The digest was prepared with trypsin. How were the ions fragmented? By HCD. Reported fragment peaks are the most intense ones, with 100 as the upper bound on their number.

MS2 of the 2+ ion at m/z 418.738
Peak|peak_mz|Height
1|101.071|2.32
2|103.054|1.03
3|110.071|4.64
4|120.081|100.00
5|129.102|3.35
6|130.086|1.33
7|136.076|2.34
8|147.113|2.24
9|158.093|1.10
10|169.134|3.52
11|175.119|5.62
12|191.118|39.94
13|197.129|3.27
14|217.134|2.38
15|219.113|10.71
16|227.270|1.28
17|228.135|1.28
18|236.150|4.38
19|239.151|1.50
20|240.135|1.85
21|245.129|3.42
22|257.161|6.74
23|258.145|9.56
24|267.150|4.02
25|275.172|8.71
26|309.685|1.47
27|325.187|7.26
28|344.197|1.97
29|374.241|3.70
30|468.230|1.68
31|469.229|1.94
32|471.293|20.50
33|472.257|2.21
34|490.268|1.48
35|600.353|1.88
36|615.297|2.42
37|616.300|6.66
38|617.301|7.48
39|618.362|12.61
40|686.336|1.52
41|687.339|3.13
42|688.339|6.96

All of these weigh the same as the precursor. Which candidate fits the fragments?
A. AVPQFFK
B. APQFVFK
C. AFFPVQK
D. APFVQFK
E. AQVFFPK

Candidate C. A count of matched b and y ions gives 1 for A, 1 for B, 8 for C, 1 for D and 1 for E.

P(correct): 0.99
Assignments:
  147.113 y1 +K
  275.172 y2 +Q
  374.241 y3 +V
  471.293 y4 +P
  236.150 y4^2
  618.362 y5 +F
  309.685 y5^2
  219.113 b2 +AF
  129.102 y1-H2O
  130.086 y1-NH3
  257.161 y2-H2O
  258.145 y2-NH3
  191.118 a2
  169.134 int PV-CO
  197.129 int PV
  217.134 int FP-CO
  228.135 int VQ
  245.129 int FP
  325.187 int PVQ
  344.197 int FPV
  472.257 int FPVQ
  101.071 immonium Q
  120.081 immonium F